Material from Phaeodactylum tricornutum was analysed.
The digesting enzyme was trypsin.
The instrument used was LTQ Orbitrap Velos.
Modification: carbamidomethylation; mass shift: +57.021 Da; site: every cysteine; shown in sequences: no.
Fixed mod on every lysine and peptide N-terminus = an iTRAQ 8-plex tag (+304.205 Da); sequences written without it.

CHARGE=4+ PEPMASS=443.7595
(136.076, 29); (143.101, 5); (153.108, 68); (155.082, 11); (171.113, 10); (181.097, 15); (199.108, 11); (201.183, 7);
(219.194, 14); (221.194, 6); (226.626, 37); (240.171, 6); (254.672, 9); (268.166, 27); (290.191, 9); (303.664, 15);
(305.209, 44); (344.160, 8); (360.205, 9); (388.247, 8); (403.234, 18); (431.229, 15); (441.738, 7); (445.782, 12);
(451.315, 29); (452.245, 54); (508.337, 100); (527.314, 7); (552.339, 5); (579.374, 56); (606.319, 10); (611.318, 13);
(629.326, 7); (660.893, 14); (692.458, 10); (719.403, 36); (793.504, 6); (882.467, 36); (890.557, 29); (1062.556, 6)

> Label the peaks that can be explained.
136.076 (immonium Y); 155.082 (PG internal); 171.113 (GL internal); 181.097 (PT-H2O internal); 199.108 (PT internal); 254.672 (y2 2+); 268.166 (PGL internal); 290.191 (y3 2+); 305.209 (cleaved tag); 388.247 (y5-H2O 2+); 431.229 (PGLY internal); 445.782 (y6 2+); 451.315 (y1); 452.245 (b1); 508.337 (y2); 527.314 (y7 2+); 579.374 (y3); 606.319 (b3); 629.326 (PGLYPT internal); 660.893 (y10 2+); 692.458 (y4); 719.403 (b4); 793.504 (y5); 882.467 (b5); 890.557 (y6); 1062.556 (b7-H2O)

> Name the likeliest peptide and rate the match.
M(+15.99)PGLYPTLAGK
How sure: 0.99

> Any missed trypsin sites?
None were missed.

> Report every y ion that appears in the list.
y1, y2, y3, y4, y5, y6, y7 and y10.

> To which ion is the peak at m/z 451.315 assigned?
At m/z 451.315 the ion is y1, which denotes the last residue (K), charge 1+.